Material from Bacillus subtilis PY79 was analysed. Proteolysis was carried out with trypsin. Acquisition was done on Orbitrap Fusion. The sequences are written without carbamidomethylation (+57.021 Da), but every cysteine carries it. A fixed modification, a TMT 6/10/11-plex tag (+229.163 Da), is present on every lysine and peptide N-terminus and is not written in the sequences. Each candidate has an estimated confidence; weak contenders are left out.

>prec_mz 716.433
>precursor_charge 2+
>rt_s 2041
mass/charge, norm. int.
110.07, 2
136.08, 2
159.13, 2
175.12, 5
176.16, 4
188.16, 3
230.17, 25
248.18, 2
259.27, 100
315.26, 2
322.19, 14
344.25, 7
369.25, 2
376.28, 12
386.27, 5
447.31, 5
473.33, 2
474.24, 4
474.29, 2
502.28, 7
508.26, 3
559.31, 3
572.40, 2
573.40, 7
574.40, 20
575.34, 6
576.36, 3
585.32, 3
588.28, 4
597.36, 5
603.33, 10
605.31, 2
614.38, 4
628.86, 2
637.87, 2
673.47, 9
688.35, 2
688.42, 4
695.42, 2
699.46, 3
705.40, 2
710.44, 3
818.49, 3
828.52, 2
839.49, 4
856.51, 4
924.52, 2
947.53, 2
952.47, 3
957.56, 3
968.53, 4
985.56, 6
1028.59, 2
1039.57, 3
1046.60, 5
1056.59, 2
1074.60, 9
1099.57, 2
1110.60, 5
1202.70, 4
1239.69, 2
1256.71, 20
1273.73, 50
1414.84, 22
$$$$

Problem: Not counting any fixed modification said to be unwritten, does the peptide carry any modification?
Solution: No reportable modification.

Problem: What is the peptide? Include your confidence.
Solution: {"RVEIEEAK": "firm"}

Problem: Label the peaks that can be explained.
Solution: cleaved tag = 230.17, y1 = 376.28, b6 = 985.56, b3-NH3 = 597.36, y7 = 1046.60, b1 = 386.27, y2 = 447.31, b5 = 856.51, b5-NH3 = 839.49, b3 = 614.38, b6-NH3 = 968.53, y5 = 818.49, a6 = 957.56, b7-NH3 = 1039.57, y3 = 576.36, b4-NH3 = 710.44, y4 = 705.40, y6 = 947.53, b7 = 1056.59, y7-H2O = 1028.59, a5 = 828.52